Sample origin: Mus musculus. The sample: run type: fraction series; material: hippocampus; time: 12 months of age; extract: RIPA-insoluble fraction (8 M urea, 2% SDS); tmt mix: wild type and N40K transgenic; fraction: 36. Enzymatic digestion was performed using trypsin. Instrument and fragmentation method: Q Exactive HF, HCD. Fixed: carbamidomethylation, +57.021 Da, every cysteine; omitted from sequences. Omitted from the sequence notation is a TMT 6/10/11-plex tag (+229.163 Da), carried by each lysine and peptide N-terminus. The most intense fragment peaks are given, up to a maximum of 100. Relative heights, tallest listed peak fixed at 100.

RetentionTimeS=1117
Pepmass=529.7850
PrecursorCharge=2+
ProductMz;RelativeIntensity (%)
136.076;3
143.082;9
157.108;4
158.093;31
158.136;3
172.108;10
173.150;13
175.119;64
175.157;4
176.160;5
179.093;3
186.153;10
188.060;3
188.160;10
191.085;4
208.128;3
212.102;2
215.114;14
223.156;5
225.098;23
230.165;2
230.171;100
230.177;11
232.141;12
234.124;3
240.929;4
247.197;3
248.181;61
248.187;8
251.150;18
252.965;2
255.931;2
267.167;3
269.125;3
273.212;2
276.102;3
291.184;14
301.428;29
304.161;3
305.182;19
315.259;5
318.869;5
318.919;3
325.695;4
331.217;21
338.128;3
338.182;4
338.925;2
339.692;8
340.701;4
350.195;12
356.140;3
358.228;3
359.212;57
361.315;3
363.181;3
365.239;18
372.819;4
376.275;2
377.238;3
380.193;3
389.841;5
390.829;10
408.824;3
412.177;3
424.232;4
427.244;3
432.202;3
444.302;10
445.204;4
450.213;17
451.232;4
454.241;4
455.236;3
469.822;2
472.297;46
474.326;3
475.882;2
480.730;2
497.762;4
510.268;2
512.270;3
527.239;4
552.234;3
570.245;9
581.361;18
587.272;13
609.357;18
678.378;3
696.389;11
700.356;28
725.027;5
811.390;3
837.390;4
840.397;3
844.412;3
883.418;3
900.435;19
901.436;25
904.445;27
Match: ELHSMGR (near certain)
PTMs: only the fixed ones
Formula: C41[13C]4H76N13[15N]O13S
Theoretical neutral mass: 1057.5542 Da
Explained intensity: 49%
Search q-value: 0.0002
Species: Mus musculus
Measured neutral mass: 1057.555 Da
Identified fragments:
  157.108 y1-18
  158.093 y1-17
  175.119 y1
  215.114 y2-17
  230.171 cleaved tag
  232.141 y2
  276.102 int SMG
  331.217 a1
  338.128 int HSM-18
  338.182 int LHS
  339.692 b4-18^2+
  356.140 int HSM
  359.212 b1
  363.181 y3
  432.202 y4-18
  444.302 a2
  450.213 y4
  472.297 b2
  570.245 y5-17
  581.361 a3
  587.272 y5
  609.357 b3
  678.378 b4-18
  696.389 b4
  700.356 y6